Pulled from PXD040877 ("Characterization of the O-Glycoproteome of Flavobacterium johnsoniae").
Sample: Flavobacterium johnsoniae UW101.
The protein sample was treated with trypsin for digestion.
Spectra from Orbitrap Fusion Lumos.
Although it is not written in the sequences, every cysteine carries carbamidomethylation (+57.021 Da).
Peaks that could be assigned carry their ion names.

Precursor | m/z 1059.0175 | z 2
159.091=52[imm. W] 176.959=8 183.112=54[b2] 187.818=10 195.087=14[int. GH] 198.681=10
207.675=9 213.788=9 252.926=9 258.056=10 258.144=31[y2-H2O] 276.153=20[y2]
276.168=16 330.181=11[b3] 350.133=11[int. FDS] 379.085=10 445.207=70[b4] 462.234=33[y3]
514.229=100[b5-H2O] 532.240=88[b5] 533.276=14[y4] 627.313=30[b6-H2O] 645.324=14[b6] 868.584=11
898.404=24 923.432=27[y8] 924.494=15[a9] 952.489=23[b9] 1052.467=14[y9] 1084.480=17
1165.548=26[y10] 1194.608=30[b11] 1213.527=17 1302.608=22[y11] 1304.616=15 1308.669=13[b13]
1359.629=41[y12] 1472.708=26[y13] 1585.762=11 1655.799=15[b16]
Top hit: [+26.0157]-VGFDSIIGHLEGGFEAWEK
Chance of being right: 0.90
Other contenders: n/a
Theoretical neutral mass: 2116.0266 Da
Explained intensity: 81%
Protein match: Beta-lactamase domain protein (Fjoh_4881, A5FA92)
Taxon: Flavobacterium johnsoniae